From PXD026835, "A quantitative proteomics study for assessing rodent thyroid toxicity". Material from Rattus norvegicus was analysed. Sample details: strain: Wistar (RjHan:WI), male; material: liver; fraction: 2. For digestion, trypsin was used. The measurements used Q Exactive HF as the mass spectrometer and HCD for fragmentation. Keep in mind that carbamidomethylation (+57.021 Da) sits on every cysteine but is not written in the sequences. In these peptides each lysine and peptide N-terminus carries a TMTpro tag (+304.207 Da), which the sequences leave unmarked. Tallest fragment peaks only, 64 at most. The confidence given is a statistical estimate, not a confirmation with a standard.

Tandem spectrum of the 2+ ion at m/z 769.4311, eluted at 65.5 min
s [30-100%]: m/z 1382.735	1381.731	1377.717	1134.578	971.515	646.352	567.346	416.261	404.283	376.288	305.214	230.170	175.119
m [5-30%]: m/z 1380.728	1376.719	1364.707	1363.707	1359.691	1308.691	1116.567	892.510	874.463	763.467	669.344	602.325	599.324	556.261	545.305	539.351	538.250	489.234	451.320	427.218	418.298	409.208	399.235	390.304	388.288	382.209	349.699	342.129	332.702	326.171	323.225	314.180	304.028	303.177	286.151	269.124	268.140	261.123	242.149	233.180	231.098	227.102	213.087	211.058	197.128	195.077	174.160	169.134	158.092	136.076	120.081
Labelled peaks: 136.076 is Imm-Y, 158.092 is y(1)-NH3, 169.134 is int. PV-CO, 175.119 is y(1), 197.128 is int. PV, 213.087 is int. ET-H2O, 231.098 is int. ET, 242.149 is int. LQ, 261.123 is int. YP, 286.151 is y(2)-NH3, 303.177 is y(2), 305.214 is cleaved tag, 326.171 is int. PVE, 376.288 is a(1), 399.235 is y(3)-NH3, 404.283 is b(1), 416.261 is y(3), 427.218 is int. PVET, 489.234 is int. YPVE, 539.351 is a(2), 545.305 is y(4), 556.261 is int. PVETE, 567.346 is b(2), 646.352 is y(5), 669.344 is int. PVETEL, 763.467 is b(4), 874.463 is y(7), 892.510 is b(5), 971.515 is y(8), 1116.567 is y(9)-H2O, 1134.578 is y(9)
Likeliest peptide: VYPVETELQR
Match probability: 99%
Chemical formula: C63[13C]7H113N15[15N]2O21
Calculated monoisotopic mass: 1536.8472 Da
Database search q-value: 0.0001
Protein match: Acyl-CoA dehydrogenase family, member 10 (Acad10, A0ABZ3NNP8)
Protein positions: 678-687
Taxon: Rattus norvegicus
Observed mass: 1536.848 Da
Residues the ladder does not order: none